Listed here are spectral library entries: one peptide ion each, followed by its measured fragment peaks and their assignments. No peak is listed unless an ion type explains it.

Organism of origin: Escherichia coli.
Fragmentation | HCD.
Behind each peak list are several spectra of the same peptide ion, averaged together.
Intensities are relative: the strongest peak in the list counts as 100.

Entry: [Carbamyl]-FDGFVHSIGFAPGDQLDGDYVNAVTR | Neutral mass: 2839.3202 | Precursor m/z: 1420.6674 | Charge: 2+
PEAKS
363.130;38% b3
510.198;33% b4
560.316;12% y5
609.262;12% b5
746.325;31% b6
815.348;18% b7-H2O
822.448;49% y7
833.358;28% b7
928.432;27% b8-H2O
946.441;11% b8
994.496;76% y9
1003.469;15% b9
1109.518;11% y10
1116.540;25% y21(2+)
1150.530;22% b10
1221.574;26% b11
1268.115;10% y24(2+)
1268.618;18% y24(2+)+i
1350.672;37% y12
1411.666;10% prec-H2O(2+)
1412.148;24% prec-NH3(2+)
1619.766;100% y15
1690.807;33% y16
1894.895;54% y18
1895.870;35% y18+i
2007.987;20% y19
2095.013;35% y20
Probability correct: 0.99

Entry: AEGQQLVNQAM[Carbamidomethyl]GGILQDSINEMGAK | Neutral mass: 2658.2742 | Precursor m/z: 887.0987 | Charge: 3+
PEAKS
101.071;27% immonium Q
102.055;16% immonium E
129.066;14% int. GA
129.102;53% y1-H2O
147.113;38% y1
173.092;88% a2
186.087;49% int. GQ
200.139;12% y2-H2O
201.087;100% b2
258.108;14% b3
275.171;29% y3
386.167;16% b4
406.211;31% y4
535.254;11% y5
649.297;35% y6
849.411;47% y8
1092.502;45% y10
1205.582;38% y11
1318.666;14% y12
Probability correct: 0.98